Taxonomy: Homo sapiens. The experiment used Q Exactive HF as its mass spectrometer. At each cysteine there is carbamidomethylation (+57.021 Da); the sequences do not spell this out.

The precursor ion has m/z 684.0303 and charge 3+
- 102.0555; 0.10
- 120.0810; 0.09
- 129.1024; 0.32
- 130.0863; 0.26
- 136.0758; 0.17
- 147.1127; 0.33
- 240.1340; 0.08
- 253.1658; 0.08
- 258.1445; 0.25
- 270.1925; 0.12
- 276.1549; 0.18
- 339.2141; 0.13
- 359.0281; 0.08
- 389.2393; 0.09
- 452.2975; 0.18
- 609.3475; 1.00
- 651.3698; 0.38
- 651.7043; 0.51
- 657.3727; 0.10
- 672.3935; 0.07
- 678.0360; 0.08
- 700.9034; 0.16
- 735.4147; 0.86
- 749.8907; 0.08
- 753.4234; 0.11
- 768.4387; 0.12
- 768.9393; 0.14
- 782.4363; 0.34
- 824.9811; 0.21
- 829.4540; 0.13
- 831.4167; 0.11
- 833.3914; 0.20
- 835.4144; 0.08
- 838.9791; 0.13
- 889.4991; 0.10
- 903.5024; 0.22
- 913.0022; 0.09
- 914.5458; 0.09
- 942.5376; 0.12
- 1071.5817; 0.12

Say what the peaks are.
102.0555 = imm. E, 129.1024 = y1-H2O, 130.0863 = y1-NH3, 136.0758 = imm. Y, 147.1127 = y1, 253.1658 = b2-NH3, 258.1445 = y2-H2O, 270.1925 = b2, 276.1549 = y2, 339.2141 = b3-H3PO4, 389.2393 = y3, 452.2975 = b4-H3PO4, 651.3698 = precursor-H3PO4+++, 651.7043 = precursor-H3PO4+++ M+1, 672.3935 = b12-H3PO4++, 700.9034 = b13-H3PO4++, 735.4147 = b7-H3PO4, 749.8907 = b13++, 782.4363 = b14-H3PO4++, 831.4167 = b14++, 833.3914 = b7, 835.4144 = y7, 838.9791 = b15-H3PO4++, 903.5024 = b16-H3PO4++

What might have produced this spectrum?
RLS(ph)LPADIRLPEGYLEK - 99%